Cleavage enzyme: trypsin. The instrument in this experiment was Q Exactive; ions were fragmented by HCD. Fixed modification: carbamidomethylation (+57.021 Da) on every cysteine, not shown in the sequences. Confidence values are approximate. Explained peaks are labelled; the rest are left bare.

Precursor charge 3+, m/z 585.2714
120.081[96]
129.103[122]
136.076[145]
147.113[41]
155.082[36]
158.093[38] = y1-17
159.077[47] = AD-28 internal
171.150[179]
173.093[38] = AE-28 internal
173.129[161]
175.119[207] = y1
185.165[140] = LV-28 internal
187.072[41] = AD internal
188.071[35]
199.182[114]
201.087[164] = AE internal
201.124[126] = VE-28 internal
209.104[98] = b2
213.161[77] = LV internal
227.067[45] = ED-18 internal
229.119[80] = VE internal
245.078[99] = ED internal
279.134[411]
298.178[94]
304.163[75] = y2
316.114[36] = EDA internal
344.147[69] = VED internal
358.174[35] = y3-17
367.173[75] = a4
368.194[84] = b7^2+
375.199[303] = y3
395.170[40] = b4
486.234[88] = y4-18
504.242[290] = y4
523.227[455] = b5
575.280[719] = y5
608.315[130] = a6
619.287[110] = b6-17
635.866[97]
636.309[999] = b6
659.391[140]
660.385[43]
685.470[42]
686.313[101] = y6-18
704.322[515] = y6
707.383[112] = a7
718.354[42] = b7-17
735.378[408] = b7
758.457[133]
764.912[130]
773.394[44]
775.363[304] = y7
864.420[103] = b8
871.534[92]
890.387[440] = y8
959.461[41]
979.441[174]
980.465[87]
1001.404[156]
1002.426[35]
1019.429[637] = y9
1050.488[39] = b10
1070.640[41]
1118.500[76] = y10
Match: AHADQLVEDAEAEAER
Posterior probability: 0.99
Other candidates: -
Mods: none; Calculated mass: 1752.7915 Da; Precursor error: +0.5 ppm; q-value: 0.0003; Residues the ladder does not order: A1-H2, A3-D4